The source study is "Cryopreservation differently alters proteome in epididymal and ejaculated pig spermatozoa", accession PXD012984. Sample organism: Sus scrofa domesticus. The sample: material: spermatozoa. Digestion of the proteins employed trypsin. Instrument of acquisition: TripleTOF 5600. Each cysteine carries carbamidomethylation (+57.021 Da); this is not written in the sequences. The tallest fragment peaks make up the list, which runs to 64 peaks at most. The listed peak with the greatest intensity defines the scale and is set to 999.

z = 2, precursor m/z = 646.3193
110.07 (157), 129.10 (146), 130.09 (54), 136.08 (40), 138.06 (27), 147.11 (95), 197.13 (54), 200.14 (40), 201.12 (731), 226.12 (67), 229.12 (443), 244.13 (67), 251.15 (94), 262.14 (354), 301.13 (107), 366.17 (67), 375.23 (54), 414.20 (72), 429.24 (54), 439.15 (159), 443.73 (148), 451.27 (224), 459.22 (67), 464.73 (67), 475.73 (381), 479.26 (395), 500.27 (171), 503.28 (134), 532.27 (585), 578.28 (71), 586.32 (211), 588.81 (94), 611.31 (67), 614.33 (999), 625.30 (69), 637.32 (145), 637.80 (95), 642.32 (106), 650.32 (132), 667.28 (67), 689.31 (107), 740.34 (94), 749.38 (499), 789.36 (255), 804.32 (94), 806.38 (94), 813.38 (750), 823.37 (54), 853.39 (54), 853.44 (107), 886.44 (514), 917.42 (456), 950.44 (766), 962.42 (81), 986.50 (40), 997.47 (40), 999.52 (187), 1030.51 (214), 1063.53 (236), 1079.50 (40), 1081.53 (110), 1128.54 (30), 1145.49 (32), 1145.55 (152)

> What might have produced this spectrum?
DILHYM(ox)QIDK
Confidence: almost certain, 99%

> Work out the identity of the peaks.
y1 at 147.11, y2 at 262.14, y3 at 375.23, y4 at 503.28, y5 at 650.32, y6 at 813.38, y7 at 950.44, y7 2+ at 475.73, y8 at 1063.53, y8 2+ at 532.27, y9 2+ at 588.81, b2 at 229.12, b4 at 479.26, b6 at 789.36, b7 at 917.42, b7 2+ at 459.22, b8 at 1030.51, y1-H2O at 129.10, y1-NH3 at 130.09, y2-H2O at 244.13, y5-CH4SO at 586.32, y7-CH4SO at 886.44, y7-CH4SO 2+ at 443.73, y8-CH4SO 2+ at 500.27, b9-CH4SO at 1081.53, a2 at 201.12, a4 at 451.27, parent-CH4SO 2+ at 614.33, parent-H2O 2+ at 637.32, parent-NH3 2+ at 637.80, imm H at 110.07, imm Y at 136.08

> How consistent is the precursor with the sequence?
Error in ppm: -2.9 (calculated m/z 646.3212).

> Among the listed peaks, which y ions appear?
y1, y2, y3, y4, y5, y6, y7, y8 and y9.

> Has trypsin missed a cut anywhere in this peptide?
There are none.

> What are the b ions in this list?
b2, b4, b6, b7 and b8.